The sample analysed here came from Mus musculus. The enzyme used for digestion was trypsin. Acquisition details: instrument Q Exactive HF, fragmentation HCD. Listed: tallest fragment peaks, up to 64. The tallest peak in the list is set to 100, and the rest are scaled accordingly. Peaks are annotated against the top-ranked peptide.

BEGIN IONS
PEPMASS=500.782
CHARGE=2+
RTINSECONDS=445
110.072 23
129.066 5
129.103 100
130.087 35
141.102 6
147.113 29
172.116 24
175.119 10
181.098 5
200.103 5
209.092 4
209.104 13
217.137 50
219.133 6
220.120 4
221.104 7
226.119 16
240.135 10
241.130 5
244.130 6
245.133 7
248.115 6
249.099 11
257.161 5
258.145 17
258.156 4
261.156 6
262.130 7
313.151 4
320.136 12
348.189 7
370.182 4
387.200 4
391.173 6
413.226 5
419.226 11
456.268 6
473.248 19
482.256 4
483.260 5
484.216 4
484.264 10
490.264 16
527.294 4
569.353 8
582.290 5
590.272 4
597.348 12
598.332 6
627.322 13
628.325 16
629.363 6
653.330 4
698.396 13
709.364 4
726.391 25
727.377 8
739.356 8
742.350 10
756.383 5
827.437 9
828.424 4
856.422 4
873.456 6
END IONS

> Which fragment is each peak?
y1-H2O+: 129.10
y1-NH3+: 130.09
y1+: 147.11
b6+: 726.39
y2-NH3+: 258.15
a6+: 698.40
b5+: 597.35
b4+: 484.26
a5+: 569.35
a4+: 456.27
b3+: 413.23
y2-H2O+: 257.16
b6-NH3+: 709.36

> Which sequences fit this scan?
RQQALEQK (0.99)

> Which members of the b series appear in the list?
b3, b4, b5 and b6.

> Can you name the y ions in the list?
y1.